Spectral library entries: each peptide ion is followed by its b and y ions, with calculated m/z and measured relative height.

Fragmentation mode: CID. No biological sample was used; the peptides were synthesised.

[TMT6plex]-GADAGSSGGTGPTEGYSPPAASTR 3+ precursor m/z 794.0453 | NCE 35
699.378 [100.0] "y(7)"
695.833 [60.0] "y(14)^2"
775.378 [49.1] "b(7)"
832.400 [49.1] "b(8)"
1006.495 [43.6] "y(10)"
786.410 [36.4] "y(8)"
350.193 [27.3] "y(7)^2"
990.469 [20.0] "b(10)"
688.346 [16.4] "b(6)"
1047.490 [16.4] "b(11)"
1681.750 [16.4] "b(17)"
667.323 [12.7] "y(13)^2"
434.236 [10.9] "y(4)"
473.256 [10.9] "b(3)"
602.326 [10.9] "y(6)"
889.421 [10.9] "b(9)"
949.474 [10.9] "y(9)"
363.199 [9.1] "y(3)"
601.314 [7.3] "b(5)"
746.357 [7.3] "y(15)^2"
1431.655 [7.3] "b(15)"
544.293 [5.5] "b(4)"
1245.591 [5.5] "b(13)"
505.273 [3.6] "y(5)"
618.796 [3.6] "y(12)^2"
846.895 [3.6] "y(18)^2"
1135.538 [3.6] "y(11)"
1333.638 [3.6] "y(13)"
1374.633 [3.6] "b(14)"
1594.718 [3.6] "b(16)"
276.167 [1.8] "y(2)"
358.229 [1.8] "b(2)"
393.709 [1.8] "y(8)^2"
503.751 [1.8] "y(10)^2"
568.273 [1.8] "y(11)^2"
803.379 [1.8] "y(17)^2"
918.922 [1.8] "y(20)^2"

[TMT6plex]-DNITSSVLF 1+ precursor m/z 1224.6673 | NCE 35
946.504 [100.0] "b(7)"
572.324 [81.1] "b(3)"
847.436 [75.7] "b(6)"
1059.588 [59.5] "b(8)"
673.372 [48.7] "b(4)"
459.240 [40.6] "b(2)"
760.404 [35.1] "b(5)"
345.197 [13.5] "b(1)"
653.350 [5.4] "y(6)"
766.435 [2.7] "y(7)"

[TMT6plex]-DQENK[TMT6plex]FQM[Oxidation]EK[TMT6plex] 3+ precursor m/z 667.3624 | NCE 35
674.867 [100.0] "b(7)^2"
345.197 [66.7] "b(1)"
602.298 [66.7] "b(3)"
610.837 [66.7] "b(6)^2"
716.341 [66.7] "b(4)"
828.445 [66.7] "y(9)^2"
376.276 [33.3] "y(1)"
537.303 [33.3] "b(5)^2"
699.894 [33.3] "y(7)^2"
780.412 [33.3] "y(4)"
812.906 [33.3] "b(9)^2"

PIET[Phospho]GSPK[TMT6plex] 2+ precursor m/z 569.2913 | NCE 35
473.328 [100.0] "y(2)"
521.201 [95.0] "b(4)"
560.361 [58.0] "y(3)"
665.254 [27.0] "b(6)"
617.382 [22.0] "y(4)"
376.276 [8.0] "y(1)"
340.187 [7.0] "b(3)"
211.144 [4.0] "b(2)"
464.223 [3.0] "y(6)^2"
798.396 [2.0] "y(5)"
578.222 [1.0] "b(5)"
762.307 [1.0] "b(7)"
927.439 [1.0] "y(6)"

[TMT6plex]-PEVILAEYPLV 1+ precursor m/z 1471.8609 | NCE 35
1144.645 [100.0] "b(8)"
981.582 [58.0] "b(7)"
852.539 [19.0] "b(6)"
781.502 [16.0] "b(5)"
668.418 [12.0] "b(4)"
1354.782 [9.0] "b(10)"
555.334 [6.0] "b(3)"
1145.645 [5.0] "y(10)"
456.266 [3.0] "b(2)"
1241.698 [2.0] "b(9)"

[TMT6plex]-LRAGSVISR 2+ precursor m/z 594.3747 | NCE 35
1013.630 [100.0] "b(8)"
689.394 [56.6] "y(7)"
561.336 [52.8] "y(5)"
507.319 [41.5] "b(8)^2"
463.803 [35.8] "b(7)^2"
175.119 [34.0] "y(1)"
570.393 [34.0] "b(3)"
499.355 [32.1] "b(2)"
926.598 [30.2] "b(7)"
813.514 [22.6] "b(6)"
343.254 [15.1] "b(1)"
407.261 [15.1] "b(6)^2"
618.357 [15.1] "y(6)"
357.727 [13.2] "b(5)^2"
627.414 [13.2] "b(4)"
423.251 [11.3] "y(8)^2"
262.151 [7.6] "y(2)"
375.235 [7.6] "y(3)"
345.201 [5.7] "y(7)^2"
474.303 [5.7] "y(4)"
714.446 [5.7] "b(5)"
314.211 [3.8] "b(4)^2"
845.495 [3.8] "y(8)"

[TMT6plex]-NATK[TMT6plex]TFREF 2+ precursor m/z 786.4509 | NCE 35
703.911 [100.0] "b(8)^2"
639.390 [88.0] "b(7)^2"
699.346 [42.0] "y(5)"
1228.689 [34.0] "y(8)"
344.213 [29.0] "b(1)"
1157.652 [27.0] "y(7)"
598.298 [20.0] "y(4)"
1056.604 [19.0] "y(6)"
561.340 [18.0] "b(6)^2"
873.556 [18.0] "b(4)"
415.250 [17.0] "b(2)"
614.848 [17.0] "y(8)^2"
974.604 [12.0] "b(5)"
451.230 [11.0] "y(3)"
487.805 [11.0] "b(5)^2"
1121.672 [11.0] "b(6)"
516.298 [10.0] "b(3)"
437.282 [8.0] "b(4)^2"
579.329 [5.0] "y(7)^2"
528.806 [4.0] "y(6)^2"
299.653 [2.0] "y(4)^2"

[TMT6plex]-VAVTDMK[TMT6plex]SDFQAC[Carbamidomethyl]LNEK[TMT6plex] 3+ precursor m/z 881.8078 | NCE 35
703.392 [100.0] "b(9)^2"
965.002 [83.0] "y(12)^2"
715.419 [40.0] "b(5)"
1158.092 [37.0] "y(16)^2"
1238.640 [36.0] "y(8)"
840.955 [35.0] "b(11)^2"
1073.040 [20.0] "y(14)^2"
963.513 [18.0] "y(6)"
776.926 [13.0] "b(10)^2"
956.489 [13.0] "b(13)^2"
1134.574 [13.0] "b(16)^2"
619.361 [12.0] "y(3)"
1122.574 [12.0] "y(15)^2"
376.276 [11.0] "y(1)"
400.276 [11.0] "b(2)"
732.445 [11.0] "y(4)"
1070.053 [11.0] "b(15)^2"
892.476 [10.0] "y(5)"
329.239 [9.0] "b(1)"
499.344 [9.0] "b(3)"
602.362 [9.0] "b(7)^2"
1013.031 [8.0] "b(14)^2"
1022.516 [7.0] "y(13)^2"
505.318 [6.0] "y(2)"
846.459 [6.0] "b(6)"
1091.572 [5.0] "y(7)"
1440.699 [5.0] "y(10)"
600.392 [4.0] "b(4)"
645.878 [4.0] "b(8)^2"
899.482 [4.0] "y(11)^2"
1405.776 [4.0] "b(9)"
1353.667 [3.0] "y(9)"
1203.717 [2.0] "b(7)"
1680.903 [1.0] "b(11)"

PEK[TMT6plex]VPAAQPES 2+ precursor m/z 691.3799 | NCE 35
1050.615 [100.0] "b(8)"
525.811 [51.0] "b(8)^2"
638.859 [47.0] "b(10)^2"
332.145 [36.0] "y(3)"
683.429 [27.0] "b(4)"
578.332 [19.0] "y(9)^2"
922.556 [17.0] "b(7)"
227.103 [10.0] "b(2)"
574.337 [9.0] "b(9)^2"
584.361 [8.0] "b(3)"
642.854 [8.0] "y(10)^2"
851.519 [8.0] "b(6)"
699.331 [7.0] "y(7)"
602.278 [5.0] "y(6)"
426.263 [3.0] "b(6)^2"
460.204 [3.0] "y(4)"
461.782 [3.0] "b(7)^2"
798.399 [3.0] "y(8)"
390.744 [2.0] "b(5)^2"
531.241 [2.0] "y(5)"
780.482 [2.0] "b(5)"

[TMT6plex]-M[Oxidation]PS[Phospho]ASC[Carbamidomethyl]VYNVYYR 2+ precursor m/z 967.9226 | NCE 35
877.420 [100.0] "y(6)"
1461.587 [96.0] "y(11)"
377.206 [92.0] "b(1)"
1558.640 [73.0] "y(12)"
1294.589 [69.0] "y(10)"
1223.551 [36.0] "y(9)"
1136.519 [29.0] "y(8)"
501.246 [24.0] "y(3)"
714.357 [22.0] "y(5)"
779.823 [22.0] "y(12)^2"
1434.600 [17.0] "b(10)"
976.489 [16.0] "y(7)"
1760.726 [14.0] "b(12)"
600.314 [13.0] "y(4)"
1058.425 [12.0] "b(7)"
959.357 [11.0] "b(6)"
731.297 [9.0] "y(11)^2"
1221.488 [9.0] "b(8)"
1335.531 [7.0] "b(9)"
1597.663 [6.0] "b(11)"
338.182 [5.0] "y(2)"
712.294 [5.0] "b(4)"
799.326 [5.0] "b(5)"
568.763 [3.0] "y(8)^2"
641.257 [3.0] "b(3)"
474.258 [2.0] "b(2)"